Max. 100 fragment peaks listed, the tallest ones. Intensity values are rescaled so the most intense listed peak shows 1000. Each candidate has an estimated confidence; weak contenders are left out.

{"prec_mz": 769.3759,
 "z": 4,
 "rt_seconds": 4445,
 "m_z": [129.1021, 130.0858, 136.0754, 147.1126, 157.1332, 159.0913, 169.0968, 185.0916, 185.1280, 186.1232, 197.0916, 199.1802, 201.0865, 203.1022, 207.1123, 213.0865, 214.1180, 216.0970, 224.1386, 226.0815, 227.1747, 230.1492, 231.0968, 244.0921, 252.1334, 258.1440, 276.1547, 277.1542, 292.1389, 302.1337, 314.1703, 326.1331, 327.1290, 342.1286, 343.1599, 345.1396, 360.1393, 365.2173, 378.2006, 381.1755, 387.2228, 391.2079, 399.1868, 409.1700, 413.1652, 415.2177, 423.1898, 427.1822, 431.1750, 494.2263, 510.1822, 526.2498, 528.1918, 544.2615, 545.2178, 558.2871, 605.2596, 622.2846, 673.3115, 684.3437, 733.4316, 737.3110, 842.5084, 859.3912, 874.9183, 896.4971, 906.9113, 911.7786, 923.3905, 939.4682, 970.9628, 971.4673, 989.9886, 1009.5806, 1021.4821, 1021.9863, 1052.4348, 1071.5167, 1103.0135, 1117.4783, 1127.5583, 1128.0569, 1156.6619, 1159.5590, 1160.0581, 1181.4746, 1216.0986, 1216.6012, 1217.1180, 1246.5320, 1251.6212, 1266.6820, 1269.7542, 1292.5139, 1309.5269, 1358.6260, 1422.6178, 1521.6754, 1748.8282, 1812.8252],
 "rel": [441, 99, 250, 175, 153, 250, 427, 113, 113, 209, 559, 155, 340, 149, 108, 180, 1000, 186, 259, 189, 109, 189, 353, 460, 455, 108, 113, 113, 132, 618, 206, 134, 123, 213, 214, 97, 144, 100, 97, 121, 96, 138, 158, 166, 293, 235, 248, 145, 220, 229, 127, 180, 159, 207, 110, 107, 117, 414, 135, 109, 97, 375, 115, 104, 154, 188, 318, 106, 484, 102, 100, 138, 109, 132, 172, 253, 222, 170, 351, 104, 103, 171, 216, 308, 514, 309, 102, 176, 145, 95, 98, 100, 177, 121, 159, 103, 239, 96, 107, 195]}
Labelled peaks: y1-18 at 129.1021, y1-17 at 130.0858, Y immonium at 136.0754, y1 at 147.1126, W immonium at 159.0913, a2 at 186.1232, b2-17 at 197.0916, b2 at 214.1180, y2-18 at 258.1440, y2 at 276.1547, int. PGH at 292.1389, int. TEA at 302.1337, int. EAI at 314.1703, b3-17 at 326.1331, int. NET-18 at 327.1290, int. ETE-18 at 342.1286, b3 at 343.1599, int. NET at 345.1396, int. ETE at 360.1393, int. LYT at 378.2006, int. PGHV at 391.2079, int. TEAI at 415.2177, y3 at 423.1898, b4-17 at 427.1822, int. ETEA at 431.1750, y4 at 494.2263, y5-64 at 558.2871, y5-17 at 605.2596, y5 at 622.2846, y6-64 at 673.3115, y6 at 737.3110, y7-64 at 859.3912, y15-64^2 at 874.9183, y15^2 at 906.9113, y7 at 923.3905, y16^2 at 970.9628, y16^2 M+1 at 971.4673, y17^2 at 1021.4821, y17^2 M+1 at 1021.9863, y8 at 1052.4348, y18^2 at 1103.0135, y9-64 at 1117.4783, y19-64^2 at 1127.5583, y19-64^2 M+1 at 1128.0569, y19^2 at 1159.5590, y19^2 M+1 at 1160.0581, y9 at 1181.4746, y20^2 at 1216.0986, y20^2 M+1 at 1216.6012, y21^2 at 1251.6212, y10-17 at 1292.5139, y10 at 1309.5269, y11-64 at 1358.6260, y11 at 1422.6178, y12 at 1521.6754, y15-64 at 1748.8282, y15 at 1812.8252
Peptide call: VNETEAILYTKPGHVLQEEWDQAM(+15.99)EK - very strong
PTMs: oxidation on M24 | Molecular formula: C135H208N34O46S | Precursor error: +1.4 ppm | Cleavages seen: 21 of 25 | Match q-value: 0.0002 | Protein: Nucleoporin NUP57 (NUP57, P48837) | Location: 316-341 | Protein's organism: Saccharomyces cerevisiae

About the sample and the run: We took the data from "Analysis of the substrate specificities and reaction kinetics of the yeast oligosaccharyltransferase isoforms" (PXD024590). The sample comes from Saccharomyces cerevisiae. Immunopurified OST complexes (Ost4-1D4 tag) digested by FASP with trypsin; for site occupancy, peptides deglycosylated with EndoH; C18 ZipTip desalting; nanoLC C18 on Q Exactive, HCD data-dependent MS/MS (400–2000 m/z for occupancy, 800–2000 m/z for glycoprofiling). Sample conditions: strain: BY4742 derivative; material: purified oligosaccharyltransferase complex; genotype: OST3 complex only (ost6 deletion, OST3 overexpression, OST4-1D4 tag); extract: tryptic peptides, EndoH deglycosylated. Peptides were generated by digestion with trypsin. Data were collected with HCD fragmentation on Q Exactive.